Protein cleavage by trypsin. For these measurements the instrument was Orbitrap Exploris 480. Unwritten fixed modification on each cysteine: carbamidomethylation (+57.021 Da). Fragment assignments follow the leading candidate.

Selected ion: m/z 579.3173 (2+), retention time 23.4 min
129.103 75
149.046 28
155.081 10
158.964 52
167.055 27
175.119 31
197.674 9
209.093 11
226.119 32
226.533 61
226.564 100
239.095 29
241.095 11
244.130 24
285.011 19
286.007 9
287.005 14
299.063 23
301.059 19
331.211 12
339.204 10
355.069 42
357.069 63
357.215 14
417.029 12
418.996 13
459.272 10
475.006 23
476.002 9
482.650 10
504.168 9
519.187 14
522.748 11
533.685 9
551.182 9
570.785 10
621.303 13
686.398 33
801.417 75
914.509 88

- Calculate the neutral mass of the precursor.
  A neutral mass of 1156.620 Da follows from (m/z − 1.00728) × 2.

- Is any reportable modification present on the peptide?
  No, none to report.

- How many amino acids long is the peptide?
  The peptide is 10 residues long.

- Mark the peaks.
  y(1) +R	175.119
y(3) +GV	331.211
y(4) +Q	459.272
y(6) +NI	686.398
y(8) +LD	914.509
b(2) +DK	244.130
b(3) +L	357.215
b(2)-H2O	226.119
b(3)-H2O	339.204

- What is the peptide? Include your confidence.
  DKLDNIQGVR - 99%